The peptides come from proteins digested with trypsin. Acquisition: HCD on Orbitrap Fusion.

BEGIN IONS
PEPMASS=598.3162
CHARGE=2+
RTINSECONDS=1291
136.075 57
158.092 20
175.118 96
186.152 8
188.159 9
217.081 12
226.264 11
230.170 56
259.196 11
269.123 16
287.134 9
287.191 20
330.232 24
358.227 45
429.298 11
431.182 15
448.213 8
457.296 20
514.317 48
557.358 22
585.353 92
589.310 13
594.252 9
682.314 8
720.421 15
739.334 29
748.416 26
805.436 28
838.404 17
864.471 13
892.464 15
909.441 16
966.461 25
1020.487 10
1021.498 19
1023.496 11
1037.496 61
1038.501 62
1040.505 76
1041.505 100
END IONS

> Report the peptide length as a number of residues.
The peptide is 10 residues long.

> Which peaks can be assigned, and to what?
m/z 175.118: y1 +R
m/z 448.213: y4 +GSE
m/z 682.314: y6 +AY
m/z 739.334: y7 +G
m/z 838.404: y8 +V
m/z 909.441: y9 +A
m/z 287.191: b1 +(+229.16)-G
m/z 358.227: b2 +A
m/z 457.296: b3 +V
m/z 514.317: b4 +G
m/z 585.353: b5 +A
m/z 748.416: b6 +Y
m/z 805.436: b7 +G
m/z 892.464: b8 +S
m/z 158.092: y1-NH3
m/z 287.134: y2-NH3
m/z 431.182: y4-NH3
m/z 594.252: y5-NH3
m/z 259.196: a1
m/z 330.232: a2
m/z 429.298: a3
m/z 557.358: a5
m/z 720.421: a6
m/z 864.471: a8
m/z 589.310: parent-H2O^2
m/z 217.081: internal-SE
m/z 136.075: imm(Y)
m/z 230.170: tag ion

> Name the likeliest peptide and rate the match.
(+229.16)-GAVGAYGSER - confident, 99%

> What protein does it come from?
Tuftelin-interacting protein 11 (TFIP11, Q9UBB9), residues 188 to 197.